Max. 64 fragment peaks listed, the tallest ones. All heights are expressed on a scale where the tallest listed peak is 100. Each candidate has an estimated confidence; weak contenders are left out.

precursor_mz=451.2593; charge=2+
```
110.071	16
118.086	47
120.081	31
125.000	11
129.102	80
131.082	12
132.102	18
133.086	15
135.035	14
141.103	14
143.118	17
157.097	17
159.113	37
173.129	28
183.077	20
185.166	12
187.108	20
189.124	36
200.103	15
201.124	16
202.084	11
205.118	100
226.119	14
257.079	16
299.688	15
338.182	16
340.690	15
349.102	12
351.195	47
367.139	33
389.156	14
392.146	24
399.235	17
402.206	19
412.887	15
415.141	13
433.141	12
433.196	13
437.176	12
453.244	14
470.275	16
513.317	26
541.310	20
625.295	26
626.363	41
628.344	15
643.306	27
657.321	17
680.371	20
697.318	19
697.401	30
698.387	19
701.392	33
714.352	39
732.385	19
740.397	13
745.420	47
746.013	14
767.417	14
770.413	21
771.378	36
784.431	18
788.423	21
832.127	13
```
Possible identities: {"GVNKNIASV": "99%"}
Modified residues: none; Monoisotopic mass: 900.5029 Da; Mass error: +1.3 ppm; Explained intensity: 32%; Backbone bonds with an ion: 5 of 8; Protein: Target of rapamycin complex subunit LST8 (MLST8, Q9BVC4); Protein positions: 83-91; Organism: Homo sapiens; Precursor neutral mass: 900.504 Da; Residues the ladder does not order: G1-V2, N3-K4, N5-I6
What each peak is:
mz,ion
118.086,y1
129.102,a2
157.097,b2
187.108,y2-H2O
205.118,y2
340.690,b7-NH3 2+
399.235,b4
470.275,internal NKNI
626.363,b6
680.371,b7-NH3
697.401,b7
745.420,y7
784.431,b8

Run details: Sample: Homo sapiens. Was there a digestion step? No, the peptides were measured without protease treatment. Measured on Orbitrap Ascend.